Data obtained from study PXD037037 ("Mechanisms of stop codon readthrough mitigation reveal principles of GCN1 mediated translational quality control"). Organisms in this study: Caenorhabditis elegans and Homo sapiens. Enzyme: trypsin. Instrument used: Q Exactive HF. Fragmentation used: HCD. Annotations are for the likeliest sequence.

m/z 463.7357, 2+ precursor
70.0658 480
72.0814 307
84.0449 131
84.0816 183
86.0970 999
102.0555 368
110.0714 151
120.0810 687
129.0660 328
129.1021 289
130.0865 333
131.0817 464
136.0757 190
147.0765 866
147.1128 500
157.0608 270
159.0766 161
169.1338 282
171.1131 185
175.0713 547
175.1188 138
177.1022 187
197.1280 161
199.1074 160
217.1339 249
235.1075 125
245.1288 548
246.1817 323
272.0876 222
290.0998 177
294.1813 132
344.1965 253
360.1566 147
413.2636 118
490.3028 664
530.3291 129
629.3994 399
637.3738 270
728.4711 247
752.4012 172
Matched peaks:
m/z 147.1128: y(1) +K
m/z 246.1817: y(2) +V
m/z 490.3028: y(4) +PF
m/z 637.3738: y(5) +F
m/z 752.4012: y(6) +D
m/z 175.0713: b(2) +SS
m/z 290.0998: b(3) +D
m/z 129.1021: y(1)-H2O
m/z 130.0865: y(1)-NH3
m/z 157.0608: b(2)-H2O
m/z 272.0876: b(3)-H2O
m/z 147.0765: a(2)
m/z 217.1339: FP-CO internal
m/z 245.1288: FP internal
m/z 344.1965: PFV internal
m/z 360.1566: DFP internal
m/z 70.0658: P immonium
m/z 72.0814: V immonium
m/z 84.0816: K-NH3 immonium
m/z 120.0810: F immonium
Top candidate: SSDFPFVK [0.99]
Share of listed intensity explained: 60%; Bond coverage: 5 of 7; Source protein: Vesicle-fusing ATPase (nsf-1, Q94392); Organism: Caenorhabditis elegans